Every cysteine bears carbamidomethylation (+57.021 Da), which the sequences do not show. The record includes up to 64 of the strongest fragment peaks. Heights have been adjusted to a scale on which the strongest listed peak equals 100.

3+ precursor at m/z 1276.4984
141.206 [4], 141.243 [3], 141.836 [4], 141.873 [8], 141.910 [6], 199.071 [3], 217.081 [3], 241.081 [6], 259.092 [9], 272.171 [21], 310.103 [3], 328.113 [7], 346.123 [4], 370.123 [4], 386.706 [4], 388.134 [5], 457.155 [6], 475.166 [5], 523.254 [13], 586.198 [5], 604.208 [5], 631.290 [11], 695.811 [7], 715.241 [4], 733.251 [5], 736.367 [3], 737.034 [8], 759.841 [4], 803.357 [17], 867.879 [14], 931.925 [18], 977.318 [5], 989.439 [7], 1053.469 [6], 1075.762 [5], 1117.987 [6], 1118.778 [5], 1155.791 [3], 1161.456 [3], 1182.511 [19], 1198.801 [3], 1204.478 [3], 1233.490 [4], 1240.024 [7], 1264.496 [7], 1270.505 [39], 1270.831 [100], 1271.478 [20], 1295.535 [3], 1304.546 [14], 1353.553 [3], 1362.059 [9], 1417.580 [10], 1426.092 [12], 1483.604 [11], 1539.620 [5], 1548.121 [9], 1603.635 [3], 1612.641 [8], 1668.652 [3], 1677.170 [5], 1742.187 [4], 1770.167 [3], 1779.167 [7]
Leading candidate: ESEEEEEDQDEDEEQDKESQESEGSESQREPR (confidence 0.99)
Formula: C146H223N43O78 | Error: -1.9 ppm | Explained intensity: 83% | Bonds covered: 24 of 31 | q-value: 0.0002 | Observed mass: 3826.473 Da
Matched peaks: 1270.83 is prec-NH3³⁺; 1270.51 is prec-H2O³⁺; 272.17 is y2; 1182.51 is y20²⁺; 931.93 is y16²⁺; 803.36 is y14²⁺; 1304.55 is y22²⁺; 867.88 is y15²⁺; 523.25 is y9²⁺; 1426.09 is y24²⁺; 631.29 is y11²⁺; 1483.60 is y25²⁺; 1417.58 is y24-NH3²⁺; 1362.06 is y23²⁺; 1548.12 is y26²⁺; 259.09 is EE internal; 1612.64 is y27²⁺; 989.44 is y17²⁺; 695.81 is y12²⁺; 328.11 is b3-H2O; 1240.02 is y21²⁺; 1053.47 is y18²⁺; 241.08 is EE-H2O internal; 1117.99 is y19²⁺; 457.16 is b4-H2O; 586.20 is b5-H2O; 977.32 is b8; 1677.17 is y28²⁺; 1539.62 is y26-NH3²⁺; 604.21 is b5; 733.25 is b6; 388.13 is EEE internal; 475.17 is b4; 759.84 is y13²⁺; 715.24 is b6-H2O; 346.12 is b3; 386.71 is y6²⁺; 370.12 is EEE-H2O internal; 1233.49 is y31³⁺; 199.07 is b2-H2O; 1204.48 is y30³⁺; 217.08 is b2; 1668.65 is y28-NH3²⁺; 1295.54 is y22-H2O²⁺; 1603.64 is y27-H2O²⁺; 1353.55 is y23-NH3²⁺; 1161.46 is y29³⁺

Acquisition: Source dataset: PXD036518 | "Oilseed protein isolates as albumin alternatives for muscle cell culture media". Recorded for this sample: organism: Glycine max; material: soybean protein isolate; extract: alkaline extraction, acid precipitation, soluble at pH 7.2, ultrafiltration 3 kDa. Proteins were digested with trypsin. Fragment spectra were generated by HCD and measured on Orbitrap Exploris 480.